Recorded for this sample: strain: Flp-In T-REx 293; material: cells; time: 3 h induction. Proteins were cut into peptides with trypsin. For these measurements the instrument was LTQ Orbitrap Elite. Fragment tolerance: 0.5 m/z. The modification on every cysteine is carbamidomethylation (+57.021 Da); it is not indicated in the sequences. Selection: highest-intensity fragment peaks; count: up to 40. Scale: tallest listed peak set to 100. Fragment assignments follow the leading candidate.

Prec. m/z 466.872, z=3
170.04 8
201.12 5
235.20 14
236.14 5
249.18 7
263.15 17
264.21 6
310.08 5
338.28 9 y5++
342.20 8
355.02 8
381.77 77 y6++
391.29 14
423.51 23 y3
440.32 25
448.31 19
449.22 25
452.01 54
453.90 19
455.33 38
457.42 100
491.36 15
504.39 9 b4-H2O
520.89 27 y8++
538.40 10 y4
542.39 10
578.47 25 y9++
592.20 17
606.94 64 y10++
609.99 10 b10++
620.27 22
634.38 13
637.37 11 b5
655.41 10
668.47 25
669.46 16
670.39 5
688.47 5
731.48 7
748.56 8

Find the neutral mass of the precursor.
(m/z − 1.00728) × 3 = 1397.594 Da.

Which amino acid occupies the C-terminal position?
R, that is, arginine.

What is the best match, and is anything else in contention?
WGDYDSHDIER(+6.02) [high]

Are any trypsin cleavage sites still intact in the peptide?
No, none.

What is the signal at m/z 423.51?
The peak at m/z 423.51 is the ion y3, which here means the last 3 residues (IER), charge 1+.

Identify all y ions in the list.
y3, y4, y5, y6, y8, y9 and y10.

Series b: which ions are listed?
b5 and b10.